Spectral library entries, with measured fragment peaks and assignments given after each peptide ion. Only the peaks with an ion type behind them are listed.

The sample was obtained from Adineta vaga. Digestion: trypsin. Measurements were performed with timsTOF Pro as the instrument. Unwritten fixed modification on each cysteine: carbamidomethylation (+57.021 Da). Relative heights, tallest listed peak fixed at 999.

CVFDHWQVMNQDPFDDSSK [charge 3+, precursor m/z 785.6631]
358.138,74 (internal NQD)
374.149,54 (internal MNQ)
398.181,90 (y7 2+)
487.206,309 (b7 2+)
489.178,122 (internal MNQD)
536.738,111 (b8 2+)
576.749,95 (y10 2+)
602.257,96 (b9 2+)
602.764,106 (b9 2+ M+1)
642.266,92 (y11 2+)
642.763,93 (y11 2+ M+1)
659.274,277 (b10 2+)
691.797,44 (y12 2+)
698.298,90 (y6)
723.309,189 (b11 2+)
772.309,68 (b12-NH3 2+)
772.811,119 (b12-NH3 2+ M+1)
779.992,223 (precursor-NH3 3+)
795.353,999 (y7)
845.340,81 (b6)
892.372,51 (y8-H2O)
910.381,517 (y8)
973.406,243 (b7)
1038.432,155 (y9)
1048.446,203 (y17 2+)
1055.444,59 (b8-NH3)
1072.467,439 (b8)
1152.482,184 (y10)
1203.514,110 (b9)
1283.528,63 (y11)
1382.595,47 (y12)
Confidence in the match: 99%

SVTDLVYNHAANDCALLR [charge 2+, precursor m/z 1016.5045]
288.202,231 (y2)
385.176,739 (b4-H2O)
403.184,316 (b4)
488.269,862 (a5)
498.259,373 (b5-H2O)
516.268,525 (b5)
597.328,679 (b6-H2O)
615.333,438 (b6)
619.292,213 (y11-NH3 2+)
627.803,414 (y11 2+)
632.356,698 (y5)
709.340,660 (y12 2+)
747.378,303 (y6)
815.415,538 (y14 2+)
861.422,510 (y7)
923.455,600 (y16 2+)
932.463,482 (y8)
1003.496,547 (y9)
1007.492,679 (precursor-H2O 2+)
1008.001,999 (precursor-NH3 2+)
1029.502,632 (b9)
1140.552,606 (y10)
1254.601,594 (y11)
Confidence in the match: 99%

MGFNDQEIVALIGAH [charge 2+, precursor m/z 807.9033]
262.118,64 (internal FN)
284.135,347 (y3)
336.139,109 (b3)
358.138,52 (internal NDQ)
373.138,62 (internal DQE)
377.144,82 (internal FND)
397.221,404 (y4)
413.240,51 (internal EIVA)
434.165,135 (internal GFND)
450.181,128 (b4)
487.179,134 (internal NDQE)
510.305,314 (y5)
547.198,72 (b5-H2O)
548.183,102 (b5-NH3)
565.208,426 (b5)
581.341,861 (y6)
675.256,84 (b6-H2O)
676.242,256 (b6-NH3)
680.409,999 (y7)
693.265,128 (b6)
713.872,154 (y13 2+)
793.492,736 (y8)
798.896,89 (precursor-H2O 2+)
799.390,145 (precursor-NH3 2+)
804.296,94 (b7-H2O)
805.281,213 (b7-NH3)
822.308,203 (b7)
904.521,70 (y9-H2O)
907.400,56 (a8)
918.372,112 (b8-NH3)
922.531,504 (y9)
935.390,142 (b8)
1033.568,113 (y10-NH3)
1034.463,72 (b9)
1035.460,73 (b9 M+1)
1050.594,237 (y10)
1105.500,86 (b10)
1165.621,174 (y11)
1218.583,72 (b11)
1279.663,111 (y12)
Confidence in the match: 99%